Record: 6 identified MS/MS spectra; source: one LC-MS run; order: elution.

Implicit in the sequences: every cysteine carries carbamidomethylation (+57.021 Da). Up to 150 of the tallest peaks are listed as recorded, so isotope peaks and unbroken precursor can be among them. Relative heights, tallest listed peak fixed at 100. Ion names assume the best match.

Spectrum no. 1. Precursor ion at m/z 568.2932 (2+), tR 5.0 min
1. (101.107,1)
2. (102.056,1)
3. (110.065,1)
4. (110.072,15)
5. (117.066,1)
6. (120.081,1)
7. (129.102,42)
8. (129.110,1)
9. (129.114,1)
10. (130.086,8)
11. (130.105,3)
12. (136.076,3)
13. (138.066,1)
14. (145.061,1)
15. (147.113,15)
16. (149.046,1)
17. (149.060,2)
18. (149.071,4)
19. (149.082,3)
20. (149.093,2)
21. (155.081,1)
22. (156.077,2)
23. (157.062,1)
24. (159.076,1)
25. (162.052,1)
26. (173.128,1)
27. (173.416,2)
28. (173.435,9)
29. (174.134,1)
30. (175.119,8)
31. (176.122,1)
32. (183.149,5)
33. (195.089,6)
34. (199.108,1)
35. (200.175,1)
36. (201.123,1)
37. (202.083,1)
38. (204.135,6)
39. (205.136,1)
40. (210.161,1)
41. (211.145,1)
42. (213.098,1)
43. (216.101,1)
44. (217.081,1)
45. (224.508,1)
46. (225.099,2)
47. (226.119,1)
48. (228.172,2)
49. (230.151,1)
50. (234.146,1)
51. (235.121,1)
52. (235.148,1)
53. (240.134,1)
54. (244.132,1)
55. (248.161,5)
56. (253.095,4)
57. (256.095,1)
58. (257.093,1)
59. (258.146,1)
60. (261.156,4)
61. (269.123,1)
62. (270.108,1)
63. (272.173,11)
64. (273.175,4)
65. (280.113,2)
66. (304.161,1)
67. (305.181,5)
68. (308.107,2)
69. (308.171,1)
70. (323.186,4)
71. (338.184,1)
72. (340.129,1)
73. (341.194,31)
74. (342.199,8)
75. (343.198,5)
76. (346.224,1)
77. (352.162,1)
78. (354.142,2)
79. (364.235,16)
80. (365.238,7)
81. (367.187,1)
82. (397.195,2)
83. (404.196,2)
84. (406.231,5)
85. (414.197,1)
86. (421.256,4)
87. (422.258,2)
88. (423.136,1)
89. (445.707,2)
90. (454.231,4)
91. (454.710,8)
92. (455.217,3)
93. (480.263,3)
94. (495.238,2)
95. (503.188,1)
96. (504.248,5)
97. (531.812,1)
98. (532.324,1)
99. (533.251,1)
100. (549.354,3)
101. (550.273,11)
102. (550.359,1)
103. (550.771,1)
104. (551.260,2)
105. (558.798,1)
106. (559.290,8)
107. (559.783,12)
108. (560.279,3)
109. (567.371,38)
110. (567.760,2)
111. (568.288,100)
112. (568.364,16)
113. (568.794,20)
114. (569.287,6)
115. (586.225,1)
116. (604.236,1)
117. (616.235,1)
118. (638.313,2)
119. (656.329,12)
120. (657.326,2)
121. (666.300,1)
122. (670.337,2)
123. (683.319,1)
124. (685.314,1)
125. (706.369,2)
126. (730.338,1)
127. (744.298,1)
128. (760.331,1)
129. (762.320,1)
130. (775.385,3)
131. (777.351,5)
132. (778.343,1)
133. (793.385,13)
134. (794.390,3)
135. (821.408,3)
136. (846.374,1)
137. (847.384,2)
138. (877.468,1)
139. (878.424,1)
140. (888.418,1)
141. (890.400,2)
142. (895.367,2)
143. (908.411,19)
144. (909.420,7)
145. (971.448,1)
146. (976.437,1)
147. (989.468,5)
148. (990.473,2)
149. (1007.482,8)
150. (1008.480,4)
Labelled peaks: 101.107 [a(1)], 110.072 [imm. H], 129.102 [y(1)-18], 130.086 [y(1)-17], 136.076 [imm. Y], 147.113 [y(1)], 159.076 [internal TG], 200.175 [a(2)], 210.161 [b(2)-18], 211.145 [b(2)-17], 225.099 [internal HS], 228.172 [b(2)], 230.151 [y(2)-18], 248.161 [y(2)], 253.095 [internal DH], 305.181 [y(3)], 340.129 [internal DHS], 352.162 [internal VDH], 397.195 [y(7)^2], 406.231 [y(4)], 445.707 [y(8)-18^2], 454.710 [y(8)^2], 480.263 [b(4)], 495.238 [b(9)^2], 503.188 [internal DHSY], 504.248 [y(9)^2], 559.290 [prec-18^2], 559.783 [prec-17^2], 568.288 [prec^2], 568.794 [prec^2 iso1], 638.313 [y(6)-18], 656.329 [y(6)], 775.385 [y(7)-18], 793.385 [y(7)], 794.390 [y(7) iso1], 888.418 [b(8)], 890.400 [y(8)-18], 908.411 [y(8)], 909.420 [y(8) iso1], 971.448 [b(9)-18], 989.468 [b(9)], 990.473 [b(9) iso1], 1007.482 [y(9)], 1008.480 [y(9) iso1]
Candidate sequences: {"KVDHSYTGTK": 0.99}
Modified residues: none
Calculated monoisotopic mass: 1134.5669 Da
Error: +4.3 ppm
Intensity explained: 53%

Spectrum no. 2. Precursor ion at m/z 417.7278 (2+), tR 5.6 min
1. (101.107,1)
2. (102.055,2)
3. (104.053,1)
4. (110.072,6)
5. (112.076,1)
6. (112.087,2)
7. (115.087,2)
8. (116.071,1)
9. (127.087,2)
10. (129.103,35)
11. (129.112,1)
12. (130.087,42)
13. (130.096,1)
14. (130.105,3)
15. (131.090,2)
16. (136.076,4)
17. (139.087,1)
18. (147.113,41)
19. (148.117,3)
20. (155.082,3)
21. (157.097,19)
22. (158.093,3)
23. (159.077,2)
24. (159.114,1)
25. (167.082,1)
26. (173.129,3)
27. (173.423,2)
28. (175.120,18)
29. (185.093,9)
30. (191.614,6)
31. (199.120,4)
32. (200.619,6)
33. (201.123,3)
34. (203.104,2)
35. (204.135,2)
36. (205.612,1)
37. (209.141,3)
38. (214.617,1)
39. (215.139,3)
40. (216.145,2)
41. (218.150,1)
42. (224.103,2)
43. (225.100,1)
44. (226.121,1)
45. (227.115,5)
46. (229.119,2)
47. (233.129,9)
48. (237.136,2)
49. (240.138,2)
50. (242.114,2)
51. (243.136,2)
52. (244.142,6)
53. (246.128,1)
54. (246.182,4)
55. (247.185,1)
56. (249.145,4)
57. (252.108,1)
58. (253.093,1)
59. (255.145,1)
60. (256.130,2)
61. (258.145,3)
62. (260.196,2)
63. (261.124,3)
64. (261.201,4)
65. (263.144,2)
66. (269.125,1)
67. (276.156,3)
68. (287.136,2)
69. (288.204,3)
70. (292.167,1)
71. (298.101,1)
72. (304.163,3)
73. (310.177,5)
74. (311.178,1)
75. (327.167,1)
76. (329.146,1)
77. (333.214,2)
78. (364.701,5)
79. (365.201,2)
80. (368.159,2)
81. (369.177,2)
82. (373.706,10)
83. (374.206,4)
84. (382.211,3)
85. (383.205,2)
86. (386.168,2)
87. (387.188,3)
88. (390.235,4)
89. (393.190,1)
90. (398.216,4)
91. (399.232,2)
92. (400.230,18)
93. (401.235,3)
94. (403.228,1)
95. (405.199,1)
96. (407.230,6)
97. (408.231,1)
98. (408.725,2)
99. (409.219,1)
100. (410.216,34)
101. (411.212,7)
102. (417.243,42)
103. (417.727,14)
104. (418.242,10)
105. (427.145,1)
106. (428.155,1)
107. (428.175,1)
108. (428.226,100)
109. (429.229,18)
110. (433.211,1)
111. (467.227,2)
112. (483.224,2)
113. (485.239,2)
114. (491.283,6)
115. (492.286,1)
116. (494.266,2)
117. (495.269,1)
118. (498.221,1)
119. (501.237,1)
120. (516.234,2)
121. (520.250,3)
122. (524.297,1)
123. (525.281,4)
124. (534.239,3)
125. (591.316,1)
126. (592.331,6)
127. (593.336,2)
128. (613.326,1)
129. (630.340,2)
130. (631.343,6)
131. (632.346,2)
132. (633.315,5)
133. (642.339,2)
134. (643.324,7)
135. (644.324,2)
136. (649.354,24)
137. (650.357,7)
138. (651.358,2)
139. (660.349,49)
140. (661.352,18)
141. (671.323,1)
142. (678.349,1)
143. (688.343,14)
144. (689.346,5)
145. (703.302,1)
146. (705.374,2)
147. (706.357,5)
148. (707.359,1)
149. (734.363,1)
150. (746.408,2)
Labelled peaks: 101.107 [imm. K], 112.087 [imm. R-17], 129.103 [y(1)-18], 129.112 [a(1)], 130.087 [y(1)-17], 131.090 [y(1)-17 iso1], 136.076 [imm. Y], 147.113 [y(1)], 148.117 [y(1) iso1], 205.612 [b(4)-18^2], 214.617 [b(4)^2], 216.145 [a(2)], 227.115 [b(2)-17], 233.129 [internal PY-28], 244.142 [b(2)], 261.124 [internal PY], 263.144 [b(5)^2], 292.167 [y(2)-18], 310.177 [y(2)], 311.178 [y(2) iso1], 369.177 [internal SPSP], 400.230 [a(4)], 401.235 [a(4) iso1], 407.230 [y(3)], 408.231 [y(3) iso1], 408.725 [prec-18^2], 409.219 [prec-17^2], 410.216 [b(4)-18], 417.727 [prec^2], 428.226 [b(4)], 429.229 [b(4) iso1], 494.266 [y(4)], 525.281 [b(5)], 591.316 [y(5)], 660.349 [a(6)], 661.352 [a(6) iso1], 671.323 [b(6)-17], 678.349 [y(6)], 688.343 [b(6)], 689.346 [b(6) iso1]
Candidate sequences: {"RSPSPYK": 0.99}
Modified residues: none
Calculated monoisotopic mass: 833.4396 Da
Error: +1.8 ppm
Intensity explained: 55%
Apparently also in the isolation window: SPGTTGSVK [z=2] - 185.093 [b(2)], 242.114 [b(3)], 246.182 [y(2)], 333.214 [y(3)], 390.235 [y(4)], 491.283 [y(5)], 592.331 [y(6)], 649.354 [y(7)], 746.408 [y(8)]

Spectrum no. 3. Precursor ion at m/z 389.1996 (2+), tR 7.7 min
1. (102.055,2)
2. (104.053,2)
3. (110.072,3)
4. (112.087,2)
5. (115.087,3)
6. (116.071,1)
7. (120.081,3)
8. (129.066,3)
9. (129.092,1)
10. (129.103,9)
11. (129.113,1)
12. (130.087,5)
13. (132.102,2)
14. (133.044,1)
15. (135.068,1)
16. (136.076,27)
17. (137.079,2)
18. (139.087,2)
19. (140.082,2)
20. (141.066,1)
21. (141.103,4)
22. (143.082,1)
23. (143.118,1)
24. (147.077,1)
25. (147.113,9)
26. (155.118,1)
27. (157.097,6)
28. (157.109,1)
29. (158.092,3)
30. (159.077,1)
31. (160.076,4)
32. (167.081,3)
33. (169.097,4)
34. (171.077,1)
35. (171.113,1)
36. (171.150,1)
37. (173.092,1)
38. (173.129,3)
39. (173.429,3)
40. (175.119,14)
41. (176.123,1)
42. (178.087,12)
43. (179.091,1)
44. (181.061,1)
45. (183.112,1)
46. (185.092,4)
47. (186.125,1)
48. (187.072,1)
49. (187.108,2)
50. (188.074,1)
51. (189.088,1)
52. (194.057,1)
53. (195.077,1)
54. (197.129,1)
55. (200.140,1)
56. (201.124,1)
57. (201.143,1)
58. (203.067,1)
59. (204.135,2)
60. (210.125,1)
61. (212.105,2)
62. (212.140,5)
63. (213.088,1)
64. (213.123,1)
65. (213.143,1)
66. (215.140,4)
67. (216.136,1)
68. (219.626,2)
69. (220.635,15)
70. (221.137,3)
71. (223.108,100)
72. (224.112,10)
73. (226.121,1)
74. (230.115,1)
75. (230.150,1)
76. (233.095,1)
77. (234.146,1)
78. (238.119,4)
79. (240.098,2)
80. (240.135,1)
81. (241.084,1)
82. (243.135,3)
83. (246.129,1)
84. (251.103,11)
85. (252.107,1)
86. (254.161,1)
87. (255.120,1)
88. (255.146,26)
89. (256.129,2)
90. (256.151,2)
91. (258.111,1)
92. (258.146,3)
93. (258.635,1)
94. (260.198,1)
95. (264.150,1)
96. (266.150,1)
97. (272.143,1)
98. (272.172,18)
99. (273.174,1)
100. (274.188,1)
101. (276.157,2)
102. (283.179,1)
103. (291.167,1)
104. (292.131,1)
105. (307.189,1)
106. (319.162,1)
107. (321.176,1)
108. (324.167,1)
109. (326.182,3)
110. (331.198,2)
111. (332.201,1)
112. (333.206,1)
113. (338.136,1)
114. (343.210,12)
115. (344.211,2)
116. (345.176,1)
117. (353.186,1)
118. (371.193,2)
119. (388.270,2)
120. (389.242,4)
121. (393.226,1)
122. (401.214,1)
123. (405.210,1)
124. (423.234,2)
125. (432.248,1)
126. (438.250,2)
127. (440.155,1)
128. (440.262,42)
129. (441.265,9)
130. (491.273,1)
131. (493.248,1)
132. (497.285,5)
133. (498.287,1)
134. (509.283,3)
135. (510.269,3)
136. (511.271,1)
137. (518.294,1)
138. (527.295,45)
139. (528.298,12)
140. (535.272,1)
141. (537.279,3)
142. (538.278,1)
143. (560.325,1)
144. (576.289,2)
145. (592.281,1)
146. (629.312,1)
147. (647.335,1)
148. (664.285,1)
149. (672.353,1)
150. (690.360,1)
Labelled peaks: 112.087 [imm. R-17], 129.113 [imm. R], 136.076 [imm. Y], 137.079 [imm. Y iso1], 141.103 [internal PA-28], 157.097 [internal SP-28], 157.109 [y(1)-18], 158.092 [y(1)-17], 167.081 [internal SP-18], 169.097 [internal PA], 175.119 [y(1)], 176.123 [y(1) iso1], 185.092 [internal SP], 220.635 [y(4)^2], 221.137 [y(4)^2 iso1], 223.108 [a(2)], 224.112 [a(2) iso1], 233.095 [b(2)-18], 238.119 [internal SPA-18], 251.103 [b(2)], 252.107 [b(2) iso1], 254.161 [y(2)-18], 255.146 [y(2)-17], 256.129 [internal SPA], 256.151 [y(2)-17 iso1], 264.150 [y(5)^2], 266.150 [internal PAP], 272.172 [y(2)], 273.174 [y(2) iso1], 326.182 [y(3)-17], 338.136 [b(3)], 343.210 [y(3)], 344.211 [y(3) iso1], 423.234 [y(4)-17], 440.262 [y(4)], 441.265 [y(4) iso1], 509.283 [y(5)-18], 510.269 [y(5)-17], 511.271 [y(5)-17 iso1], 527.295 [y(5)], 528.298 [y(5) iso1], 672.353 [y(6)-18], 690.360 [y(6)]
Candidate sequences: {"SYSPAPR": 0.99}
Modified residues: none
Calculated monoisotopic mass: 776.3817 Da
Error: +3.8 ppm
Intensity explained: 69%

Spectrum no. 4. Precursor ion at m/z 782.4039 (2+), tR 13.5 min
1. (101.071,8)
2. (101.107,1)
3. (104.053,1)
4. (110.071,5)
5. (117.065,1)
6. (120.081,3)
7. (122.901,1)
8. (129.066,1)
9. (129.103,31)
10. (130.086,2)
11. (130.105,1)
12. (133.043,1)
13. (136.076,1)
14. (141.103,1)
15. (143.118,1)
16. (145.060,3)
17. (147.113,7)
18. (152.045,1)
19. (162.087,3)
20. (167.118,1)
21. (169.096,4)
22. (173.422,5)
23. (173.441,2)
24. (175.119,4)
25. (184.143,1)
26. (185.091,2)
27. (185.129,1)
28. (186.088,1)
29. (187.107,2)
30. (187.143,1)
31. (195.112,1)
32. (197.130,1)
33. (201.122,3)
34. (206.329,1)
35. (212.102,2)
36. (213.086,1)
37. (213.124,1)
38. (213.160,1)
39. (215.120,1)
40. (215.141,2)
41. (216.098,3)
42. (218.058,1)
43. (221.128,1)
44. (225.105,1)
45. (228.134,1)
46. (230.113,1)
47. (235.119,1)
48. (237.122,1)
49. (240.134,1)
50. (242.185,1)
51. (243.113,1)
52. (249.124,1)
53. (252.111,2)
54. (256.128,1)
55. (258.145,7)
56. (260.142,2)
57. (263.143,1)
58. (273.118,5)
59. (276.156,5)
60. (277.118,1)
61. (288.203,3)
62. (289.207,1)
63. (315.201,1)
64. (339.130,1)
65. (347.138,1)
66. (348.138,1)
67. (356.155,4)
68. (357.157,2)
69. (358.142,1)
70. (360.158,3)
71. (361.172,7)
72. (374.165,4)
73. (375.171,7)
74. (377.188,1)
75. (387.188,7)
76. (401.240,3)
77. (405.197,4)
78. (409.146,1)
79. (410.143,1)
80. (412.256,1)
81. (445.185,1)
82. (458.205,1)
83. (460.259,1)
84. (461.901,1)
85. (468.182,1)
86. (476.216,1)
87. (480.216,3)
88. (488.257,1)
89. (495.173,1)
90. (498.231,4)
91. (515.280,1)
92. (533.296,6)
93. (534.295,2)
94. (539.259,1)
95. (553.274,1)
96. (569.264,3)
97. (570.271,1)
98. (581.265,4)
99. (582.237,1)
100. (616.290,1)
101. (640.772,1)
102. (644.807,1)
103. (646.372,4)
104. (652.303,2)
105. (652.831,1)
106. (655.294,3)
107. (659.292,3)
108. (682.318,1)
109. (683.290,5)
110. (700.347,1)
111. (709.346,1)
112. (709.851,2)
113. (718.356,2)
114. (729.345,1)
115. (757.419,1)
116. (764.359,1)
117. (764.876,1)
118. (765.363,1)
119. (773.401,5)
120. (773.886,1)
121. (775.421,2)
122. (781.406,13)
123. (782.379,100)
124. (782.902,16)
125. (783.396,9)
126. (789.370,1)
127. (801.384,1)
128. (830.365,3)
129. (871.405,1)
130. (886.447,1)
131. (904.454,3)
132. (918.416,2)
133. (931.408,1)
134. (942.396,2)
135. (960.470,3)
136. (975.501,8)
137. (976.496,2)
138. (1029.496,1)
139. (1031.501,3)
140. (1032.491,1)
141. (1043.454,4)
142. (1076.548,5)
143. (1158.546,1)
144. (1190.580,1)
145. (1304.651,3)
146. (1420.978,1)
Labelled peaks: 101.107 [a(1)], 104.053 [imm. M], 129.103 [y(1)-18], 130.086 [y(1)-17], 130.105 [y(1)-18 iso1], 147.113 [y(1)], 243.113 [b(2)-17], 258.145 [y(2)-18], 260.142 [b(2)], 276.156 [y(2)], 358.142 [b(3)-17], 360.158 [internal MDL], 375.171 [b(3)], 387.188 [y(3)-18], 405.197 [y(3)], 460.259 [a(4)], 488.257 [b(4)], 515.280 [y(4)-18], 533.296 [y(4)], 534.295 [y(4) iso1], 646.372 [y(5)], 652.831 [y(11)^2], 700.347 [b(12)-18^2], 709.346 [b(12)^2], 709.851 [y(12)-17^2], 718.356 [y(12)^2], 757.419 [y(6)-18], 773.401 [prec-18^2], 773.886 [prec-17^2], 775.421 [y(6)], 789.370 [b(7)], 886.447 [y(7)-18], 904.454 [y(7)], 918.416 [b(8)], 975.501 [y(8)], 1031.501 [b(9)], 1076.548 [y(9)], 1304.651 [y(11)]
Candidate sequences: {"KMDLTAEELKEEK": 0.99}
Modified residues: none
Calculated monoisotopic mass: 1562.7862 Da
Error: +4.5 ppm
Intensity explained: 29%

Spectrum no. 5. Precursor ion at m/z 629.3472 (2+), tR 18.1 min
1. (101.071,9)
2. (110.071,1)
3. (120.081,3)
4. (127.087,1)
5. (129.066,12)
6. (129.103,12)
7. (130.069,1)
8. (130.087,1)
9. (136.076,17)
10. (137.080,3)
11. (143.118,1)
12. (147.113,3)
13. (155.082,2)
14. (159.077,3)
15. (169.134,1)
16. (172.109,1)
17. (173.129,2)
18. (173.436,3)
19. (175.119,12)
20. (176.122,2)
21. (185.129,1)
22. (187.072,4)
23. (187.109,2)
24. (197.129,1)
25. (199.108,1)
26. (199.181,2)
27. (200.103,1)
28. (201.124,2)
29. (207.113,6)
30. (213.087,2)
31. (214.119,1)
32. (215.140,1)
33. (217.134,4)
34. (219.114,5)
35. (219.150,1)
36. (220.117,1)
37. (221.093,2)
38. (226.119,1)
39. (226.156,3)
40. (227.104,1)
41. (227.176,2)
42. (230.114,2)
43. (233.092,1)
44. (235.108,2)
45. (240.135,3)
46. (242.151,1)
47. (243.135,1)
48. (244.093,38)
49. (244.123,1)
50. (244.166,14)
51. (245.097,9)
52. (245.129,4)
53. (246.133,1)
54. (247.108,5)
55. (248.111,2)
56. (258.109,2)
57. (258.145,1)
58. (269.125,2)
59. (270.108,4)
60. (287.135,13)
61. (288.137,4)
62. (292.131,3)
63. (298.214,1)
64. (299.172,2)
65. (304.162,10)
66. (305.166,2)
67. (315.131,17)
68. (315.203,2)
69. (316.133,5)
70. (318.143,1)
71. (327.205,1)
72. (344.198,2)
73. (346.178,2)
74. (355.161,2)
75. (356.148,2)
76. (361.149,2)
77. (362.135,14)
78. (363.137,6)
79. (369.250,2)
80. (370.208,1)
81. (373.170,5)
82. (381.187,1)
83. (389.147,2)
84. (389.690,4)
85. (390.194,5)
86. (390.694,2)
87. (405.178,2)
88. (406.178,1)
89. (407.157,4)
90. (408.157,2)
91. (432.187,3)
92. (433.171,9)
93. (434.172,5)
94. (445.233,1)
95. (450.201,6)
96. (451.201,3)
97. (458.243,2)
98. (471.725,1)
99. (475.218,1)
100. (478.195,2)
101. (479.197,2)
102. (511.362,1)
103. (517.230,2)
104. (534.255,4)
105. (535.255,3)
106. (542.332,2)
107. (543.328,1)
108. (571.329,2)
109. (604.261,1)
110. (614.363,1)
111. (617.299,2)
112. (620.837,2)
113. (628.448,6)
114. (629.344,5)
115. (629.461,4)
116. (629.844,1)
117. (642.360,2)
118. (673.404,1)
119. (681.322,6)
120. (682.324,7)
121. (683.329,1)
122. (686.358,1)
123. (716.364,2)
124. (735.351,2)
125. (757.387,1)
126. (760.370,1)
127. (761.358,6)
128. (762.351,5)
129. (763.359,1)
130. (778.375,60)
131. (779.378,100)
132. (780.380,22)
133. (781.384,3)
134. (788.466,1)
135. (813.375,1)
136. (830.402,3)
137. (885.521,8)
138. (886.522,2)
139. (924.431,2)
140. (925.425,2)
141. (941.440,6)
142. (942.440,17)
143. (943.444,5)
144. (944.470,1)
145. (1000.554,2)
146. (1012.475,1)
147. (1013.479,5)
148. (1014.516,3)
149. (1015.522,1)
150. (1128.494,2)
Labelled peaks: 120.081 [imm. F], 129.103 [y(1)-18], 130.087 [y(1)-17], 147.113 [y(1)], 226.156 [y(2)-18], 240.135 [b(2)-18], 244.166 [y(2)], 258.145 [b(2)], 315.203 [y(3)], 355.161 [b(3)-18], 356.148 [b(3)-17], 373.170 [b(3)], 542.332 [y(5)], 617.299 [b(5)], 620.837 [prec-17^2], 629.344 [prec^2], 629.844 [prec^2 iso1], 716.364 [b(6)], 788.466 [y(7)], 813.375 [b(7)-17], 830.402 [b(7)], 885.521 [y(8)], 886.522 [y(8) iso1], 1000.554 [y(9)], 1014.516 [b(9)], 1015.522 [b(9) iso1]
Candidate sequences: {"KEDPFVNIAPK": 0.90}
Modified residues: none
Calculated monoisotopic mass: 1256.6765 Da
Error: +2.7 ppm
Intensity explained: 12%

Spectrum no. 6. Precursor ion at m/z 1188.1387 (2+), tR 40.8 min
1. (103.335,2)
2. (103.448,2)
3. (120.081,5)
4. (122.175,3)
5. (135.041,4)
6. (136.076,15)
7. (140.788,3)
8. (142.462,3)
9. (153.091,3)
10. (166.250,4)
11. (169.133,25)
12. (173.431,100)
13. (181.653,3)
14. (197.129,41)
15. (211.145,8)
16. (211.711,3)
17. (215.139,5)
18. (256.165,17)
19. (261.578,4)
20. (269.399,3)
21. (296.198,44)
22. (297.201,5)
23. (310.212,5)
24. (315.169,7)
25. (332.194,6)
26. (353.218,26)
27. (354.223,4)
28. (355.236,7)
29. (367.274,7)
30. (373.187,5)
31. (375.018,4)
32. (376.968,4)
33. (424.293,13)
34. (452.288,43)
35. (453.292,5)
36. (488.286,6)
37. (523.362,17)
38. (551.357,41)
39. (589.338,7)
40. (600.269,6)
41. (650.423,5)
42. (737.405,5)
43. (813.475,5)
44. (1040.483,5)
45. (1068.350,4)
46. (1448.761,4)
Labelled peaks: 120.081 [imm. F], 136.076 [imm. Y], 169.133 [a(2)], 197.129 [b(2)], 211.145 [internal PI], 256.165 [internal VVG], 296.198 [b(3)], 297.201 [b(3) iso1], 315.169 [y(3)-17], 332.194 [y(3)], 353.218 [internal PVVG], 354.223 [internal PVVG iso1], 355.236 [internal VVGV], 424.293 [a(5)], 452.288 [b(5)], 453.292 [b(5) iso1], 488.286 [y(5)], 523.362 [a(6)], 551.357 [b(6)], 589.338 [y(6)], 600.269 [internal PIMEE], 650.423 [b(7)], 1448.761 [y(13)]
Candidate sequences: {"VPVVGVVYNPIMEELFTGVQGK": 0.90}
Modified residues: none
Calculated monoisotopic mass: 2374.2607 Da
Error: +0.9 ppm
Intensity explained: 65%

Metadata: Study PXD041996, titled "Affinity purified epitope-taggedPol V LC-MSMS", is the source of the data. Sample from Arabidopsis thaliana. Sample details: strain: T87 cell line; material: cultured cells; genotype: stably expressing 3xFLAG-10xHis-NRPE1 and GFP; extract: anti-FLAG affinity purified Pol V complex; medium: JPL3 medium. The protease here was trypsin. How were the spectra acquired? On Q Exactive, using HCD.